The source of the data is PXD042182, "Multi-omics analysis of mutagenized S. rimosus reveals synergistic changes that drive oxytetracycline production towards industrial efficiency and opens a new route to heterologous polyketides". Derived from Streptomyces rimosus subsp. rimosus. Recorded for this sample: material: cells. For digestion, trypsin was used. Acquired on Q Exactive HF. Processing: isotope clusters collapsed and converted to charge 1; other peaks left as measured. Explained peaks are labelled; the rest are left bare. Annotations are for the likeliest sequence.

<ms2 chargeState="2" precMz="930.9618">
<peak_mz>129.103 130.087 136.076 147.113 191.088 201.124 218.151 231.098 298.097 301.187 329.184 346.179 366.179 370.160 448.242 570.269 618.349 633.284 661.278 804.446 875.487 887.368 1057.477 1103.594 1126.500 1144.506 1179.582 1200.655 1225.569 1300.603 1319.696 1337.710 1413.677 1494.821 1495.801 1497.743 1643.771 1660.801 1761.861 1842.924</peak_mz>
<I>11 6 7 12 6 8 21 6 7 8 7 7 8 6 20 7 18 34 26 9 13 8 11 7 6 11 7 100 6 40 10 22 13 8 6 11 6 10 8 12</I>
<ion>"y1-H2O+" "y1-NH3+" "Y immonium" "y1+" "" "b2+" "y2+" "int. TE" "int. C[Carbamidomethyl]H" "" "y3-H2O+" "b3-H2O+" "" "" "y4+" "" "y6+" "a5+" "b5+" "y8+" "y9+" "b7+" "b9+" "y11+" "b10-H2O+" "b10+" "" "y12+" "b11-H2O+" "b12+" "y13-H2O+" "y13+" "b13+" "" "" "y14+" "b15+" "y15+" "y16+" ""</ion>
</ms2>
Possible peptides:
1. VTYC[Carbamidomethyl]HPEVASVGITEAK: 99%
Monoisotopic mass: 1859.9087 Da; Share of listed intensity explained: 87%; Protein's organism: Streptomyces rimosus; Precursor neutral mass: 1859.909 Da; Order not fixed by the main ion series: T14-E15